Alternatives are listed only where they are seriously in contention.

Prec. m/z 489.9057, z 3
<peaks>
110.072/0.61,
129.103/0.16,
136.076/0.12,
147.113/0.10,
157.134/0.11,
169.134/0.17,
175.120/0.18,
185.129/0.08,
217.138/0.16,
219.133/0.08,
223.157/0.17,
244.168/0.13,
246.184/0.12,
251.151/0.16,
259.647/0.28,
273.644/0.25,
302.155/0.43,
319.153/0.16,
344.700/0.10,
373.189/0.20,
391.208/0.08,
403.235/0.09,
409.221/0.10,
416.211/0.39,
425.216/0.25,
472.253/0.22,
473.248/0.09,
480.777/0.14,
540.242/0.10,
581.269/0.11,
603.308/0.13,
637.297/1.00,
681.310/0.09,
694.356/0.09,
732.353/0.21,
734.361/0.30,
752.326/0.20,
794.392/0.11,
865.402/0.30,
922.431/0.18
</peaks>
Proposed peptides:
* HLASHGLDPDSYR (0.99)
Modified residues: none
Formula: C63H94N20O21
Explained intensity: 67%
Backbone bonds with an ion: 9 of 12
Precursor neutral mass: 1466.695 Da
Fragment assignments:
<peaks>
110.072/0.61 = Imm-H,
129.103/0.16 = unassigned,
136.076/0.12 = Imm-Y,
147.113/0.10 = unassigned,
157.134/0.11 = int LA-CO,
169.134/0.17 = unassigned,
175.120/0.18 = y1,
185.129/0.08 = int LA,
217.138/0.16 = unassigned,
219.133/0.08 = unassigned,
223.157/0.17 = a2,
244.168/0.13 = unassigned,
246.184/0.12 = unassigned,
251.151/0.16 = b2,
259.647/0.28 = unassigned,
273.644/0.25 = b5²⁺,
302.155/0.43 = b6²⁺,
319.153/0.16 = y5²⁺,
344.700/0.10 = unassigned,
373.189/0.20 = unassigned,
391.208/0.08 = b4-H2O,
403.235/0.09 = unassigned,
409.221/0.10 = b4,
416.211/0.39 = b8²⁺,
425.216/0.25 = y3,
472.253/0.22 = unassigned,
473.248/0.09 = unassigned,
480.777/0.14 = unassigned,
540.242/0.10 = y4,
581.269/0.11 = unassigned,
603.308/0.13 = b6,
637.297/1.00 = y5,
681.310/0.09 = unassigned,
694.356/0.09 = unassigned,
732.353/0.21 = unassigned,
734.361/0.30 = p²⁺,
752.326/0.20 = y6,
794.392/0.11 = unassigned,
865.402/0.30 = y7,
922.431/0.18 = y8
</peaks>

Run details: Organisms in this study: Nitratidesulfovibrio vulgaris str. Hildenborough and Methanococcus maripaludis S2. Conditions of this sample: material: whole cells; medium: CCMA medium, anaerobic, 37 °C; time: stationary phase. The proteins had been digested by trypsin. How were the spectra acquired? On Orbitrap Exploris 480, using HCD.